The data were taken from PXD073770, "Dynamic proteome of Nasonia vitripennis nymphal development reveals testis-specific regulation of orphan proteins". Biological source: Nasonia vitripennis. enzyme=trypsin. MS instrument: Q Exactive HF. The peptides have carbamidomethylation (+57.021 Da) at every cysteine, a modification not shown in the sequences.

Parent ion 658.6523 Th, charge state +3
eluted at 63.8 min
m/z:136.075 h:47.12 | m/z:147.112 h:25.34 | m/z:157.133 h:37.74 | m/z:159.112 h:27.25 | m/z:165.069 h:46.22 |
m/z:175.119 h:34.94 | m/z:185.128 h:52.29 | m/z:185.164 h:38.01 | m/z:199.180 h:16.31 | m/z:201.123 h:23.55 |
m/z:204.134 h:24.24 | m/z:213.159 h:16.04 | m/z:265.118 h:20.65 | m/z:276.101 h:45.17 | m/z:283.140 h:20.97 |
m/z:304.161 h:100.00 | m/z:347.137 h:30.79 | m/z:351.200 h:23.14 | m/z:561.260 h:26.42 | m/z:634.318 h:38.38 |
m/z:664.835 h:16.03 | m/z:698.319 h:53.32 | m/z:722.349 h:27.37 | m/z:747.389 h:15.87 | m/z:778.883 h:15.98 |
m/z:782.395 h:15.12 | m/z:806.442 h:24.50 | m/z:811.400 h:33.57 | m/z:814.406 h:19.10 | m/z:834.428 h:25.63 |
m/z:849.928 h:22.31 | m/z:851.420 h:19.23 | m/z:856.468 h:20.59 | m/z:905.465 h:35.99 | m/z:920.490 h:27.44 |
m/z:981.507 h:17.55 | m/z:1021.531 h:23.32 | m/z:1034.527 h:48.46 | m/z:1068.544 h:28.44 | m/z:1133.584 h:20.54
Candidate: M[+15.9949]QAALDLM[+15.9949]SGILHAADER
Conf.: almost certain
Modified residues: oxidation on M1 and oxidation on M8; Molecular formula: C81H136N24O29S2; Theoretical neutral mass: 1972.9346 Da; Mass error: +0.2 ppm; Intensity explained: 41%; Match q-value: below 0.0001; Protein match: PCI domain-containing protein (A0A7M6UV03); Protein positions: 207-224; Organism: Nasonia vitripennis
Ions assigned:
- y2, 304.161
- y6, 698.319
- b2, 276.101
- y1, 175.119
- y7, 811.400
- b3, 347.137
- y10, 1068.544
- y13++, 722.349
- y5, 561.260
- y16++, 849.928
- b3-CH4SO, 283.140
- y15++, 814.406
- y9, 981.507
- y12++, 664.835
- y14++, 778.883